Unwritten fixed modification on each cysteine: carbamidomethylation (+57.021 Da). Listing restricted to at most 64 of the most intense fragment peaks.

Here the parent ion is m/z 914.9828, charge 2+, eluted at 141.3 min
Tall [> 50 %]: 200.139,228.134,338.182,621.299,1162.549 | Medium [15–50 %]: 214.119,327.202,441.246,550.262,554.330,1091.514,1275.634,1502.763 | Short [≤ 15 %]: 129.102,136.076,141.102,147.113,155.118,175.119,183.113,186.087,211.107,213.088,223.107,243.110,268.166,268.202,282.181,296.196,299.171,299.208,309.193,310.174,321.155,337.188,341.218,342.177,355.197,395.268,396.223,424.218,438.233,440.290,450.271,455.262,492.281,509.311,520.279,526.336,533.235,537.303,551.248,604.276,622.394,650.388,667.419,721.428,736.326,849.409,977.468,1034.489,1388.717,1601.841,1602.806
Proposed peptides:
1) NLVNLIAGGQIDAPDYR: 0.99
Molecular formula: C80H129N23O26 | Intensity explained: 87% | Bonds covered: 14 of 16 | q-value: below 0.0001 | Protein match: Enoyl reductase (ER) domain-containing protein (CELE_ZK829.7, Q23624) | Organism: Caenorhabditis elegans | Measured neutral mass: 1827.951 Da | Residues the ladder does not order: N1-L2, P14-D15
Peak annotations: [(175.12, "y(1)"), (338.18, "y(2)"), (550.26, "y(4)"), (621.30, "y(5)"), (736.33, "y(6)"), (849.41, "y(7)"), (977.47, "y(8)"), (1034.49, "y(9)"), (1091.51, "y(10)"), (1162.55, "y(11)"), (1275.63, "y(12)"), (1388.72, "y(13)"), (1502.76, "y(14)"), (1601.84, "y(15)"), (228.13, "b(2)"), (327.20, "b(3)"), (441.25, "b(4)"), (554.33, "b(5)"), (667.42, "b(6)"), (321.16, "y(2)-NH3"), (533.24, "y(4)-NH3"), (604.28, "y(5)-NH3"), (211.11, "b(2)-NH3"), (309.19, "b(3)-H2O"), (310.17, "b(3)-NH3"), (424.22, "b(4)-NH3"), (537.30, "b(5)-NH3"), (650.39, "b(6)-NH3"), (721.43, "b(7)-NH3"), (200.14, "a(2)"), (299.21, "a(3)"), (526.34, "a(5)"), (186.09, "internal GQ"), (213.09, "internal PD"), (214.12, "internal VN"), (243.11, "internal GGQ"), (299.17, "internal GQI"), (341.22, "internal NLI"), (440.29, "internal LVNL"), (136.08, "immonium Y")]

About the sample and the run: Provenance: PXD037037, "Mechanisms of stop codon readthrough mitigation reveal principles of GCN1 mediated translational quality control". Species in the dataset: Caenorhabditis elegans and Homo sapiens. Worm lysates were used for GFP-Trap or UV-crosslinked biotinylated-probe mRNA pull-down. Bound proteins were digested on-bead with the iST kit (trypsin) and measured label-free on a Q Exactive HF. Enzyme used for proteolysis: trypsin. Precursors were fragmented using HCD; instrument: Q Exactive HF.